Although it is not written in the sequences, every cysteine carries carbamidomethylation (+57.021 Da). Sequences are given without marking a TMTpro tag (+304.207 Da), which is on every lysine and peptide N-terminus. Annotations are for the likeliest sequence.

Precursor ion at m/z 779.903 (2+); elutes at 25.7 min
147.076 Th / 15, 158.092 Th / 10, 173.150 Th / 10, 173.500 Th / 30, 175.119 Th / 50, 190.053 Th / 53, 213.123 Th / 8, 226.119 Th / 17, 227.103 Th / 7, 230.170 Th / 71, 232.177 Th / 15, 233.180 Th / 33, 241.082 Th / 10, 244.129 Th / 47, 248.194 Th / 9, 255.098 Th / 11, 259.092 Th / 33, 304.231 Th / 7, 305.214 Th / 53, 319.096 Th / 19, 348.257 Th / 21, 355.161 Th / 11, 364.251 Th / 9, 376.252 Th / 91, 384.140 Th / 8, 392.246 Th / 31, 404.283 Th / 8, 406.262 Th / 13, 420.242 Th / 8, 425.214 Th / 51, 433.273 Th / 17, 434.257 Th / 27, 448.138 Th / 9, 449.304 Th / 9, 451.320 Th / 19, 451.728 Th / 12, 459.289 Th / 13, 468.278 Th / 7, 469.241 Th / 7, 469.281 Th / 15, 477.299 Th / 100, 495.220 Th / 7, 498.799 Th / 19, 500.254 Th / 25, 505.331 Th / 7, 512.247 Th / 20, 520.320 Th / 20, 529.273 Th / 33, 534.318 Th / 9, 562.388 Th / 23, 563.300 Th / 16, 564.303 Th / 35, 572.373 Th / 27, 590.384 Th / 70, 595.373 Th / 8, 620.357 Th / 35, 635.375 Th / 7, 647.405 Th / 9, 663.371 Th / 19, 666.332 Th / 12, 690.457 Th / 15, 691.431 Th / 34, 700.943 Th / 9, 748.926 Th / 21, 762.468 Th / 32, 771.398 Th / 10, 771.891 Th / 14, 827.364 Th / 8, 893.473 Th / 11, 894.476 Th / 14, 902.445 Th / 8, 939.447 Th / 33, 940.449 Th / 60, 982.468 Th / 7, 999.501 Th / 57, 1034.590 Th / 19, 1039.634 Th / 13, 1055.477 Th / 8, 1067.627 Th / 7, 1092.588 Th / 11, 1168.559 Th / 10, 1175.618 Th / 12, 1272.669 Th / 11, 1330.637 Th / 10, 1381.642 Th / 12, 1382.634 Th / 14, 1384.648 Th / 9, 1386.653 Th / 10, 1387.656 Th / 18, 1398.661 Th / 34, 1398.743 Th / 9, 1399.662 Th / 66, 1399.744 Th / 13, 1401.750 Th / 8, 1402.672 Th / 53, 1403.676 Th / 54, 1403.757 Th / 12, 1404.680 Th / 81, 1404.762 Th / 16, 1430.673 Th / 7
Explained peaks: 175.119 y1 +R, 529.273 y4 +PQE, 666.332 y5 +H, 939.447 y7 +IC, 392.246 b1 +S, 505.331 b2 +L, 620.357 b3 +D, 893.473 b5 +IC, 158.092 y1-NH3, 512.247 y4-NH3, 364.251 a1, 305.214 cleaved tag
Shortlist:
* SLDICHPQER [good, 90%]
Calculated mass: 1557.7894 Da; Intensity explained: 14%; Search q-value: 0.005; Source protein: Acyl-CoA thioesterase 9 (Acot9, F7ETS0); Location: 301-310

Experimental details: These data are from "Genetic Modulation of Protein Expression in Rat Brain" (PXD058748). Derived from Rattus norvegicus. Sample details: material: whole brain. The peptides come from proteins digested with trypsin. These are HCD spectra acquired on Orbitrap Fusion.